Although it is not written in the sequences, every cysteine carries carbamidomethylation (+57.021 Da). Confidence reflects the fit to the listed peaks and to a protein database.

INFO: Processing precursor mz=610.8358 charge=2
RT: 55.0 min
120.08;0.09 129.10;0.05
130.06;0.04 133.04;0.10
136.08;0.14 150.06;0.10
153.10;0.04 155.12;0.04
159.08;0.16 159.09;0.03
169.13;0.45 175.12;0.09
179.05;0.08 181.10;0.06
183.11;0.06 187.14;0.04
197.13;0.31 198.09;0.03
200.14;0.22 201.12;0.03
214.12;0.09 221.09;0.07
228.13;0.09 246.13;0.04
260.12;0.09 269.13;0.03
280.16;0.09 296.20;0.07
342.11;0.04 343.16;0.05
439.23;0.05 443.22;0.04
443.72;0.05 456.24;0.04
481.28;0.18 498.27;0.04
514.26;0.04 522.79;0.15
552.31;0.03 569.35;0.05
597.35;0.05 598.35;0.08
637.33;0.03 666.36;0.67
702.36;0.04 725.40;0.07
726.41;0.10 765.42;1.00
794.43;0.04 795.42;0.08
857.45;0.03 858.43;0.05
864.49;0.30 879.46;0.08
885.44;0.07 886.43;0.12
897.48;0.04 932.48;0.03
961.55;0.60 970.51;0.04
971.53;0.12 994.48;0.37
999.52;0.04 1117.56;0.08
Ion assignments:
136.08 imm(Y)
159.08 b2
169.13 internal PV-CO
175.12 y1
197.13 internal PV
214.12 internal VGG
228.13 internal GGL
260.12 b3
296.20 internal PVV
439.23 y3
456.24 b5
481.28 y9++
522.79 y10-H2O++
552.31 y4
666.36 y6
765.42 y7
864.49 y8
961.55 y9
Peptide call: TGTPVVGGLTYR [99%]
Formula: C54H89N15O17
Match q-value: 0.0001
Precursor neutral mass: 1219.657 Da
Specificity: one end was not made by the enzyme
Stretches of unproven order: T1-G2, T10-Y11

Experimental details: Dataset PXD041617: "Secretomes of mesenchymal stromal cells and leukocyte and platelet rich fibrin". The sample was prepared from Homo sapiens. Conditions of this sample: material: L-PRF conditioned medium; extract: conditioned medium, 3 kDa ultrafiltration. Protein digestion was performed with trypsin. Instrument: LTQ Orbitrap Elite (fragmentation by HCD).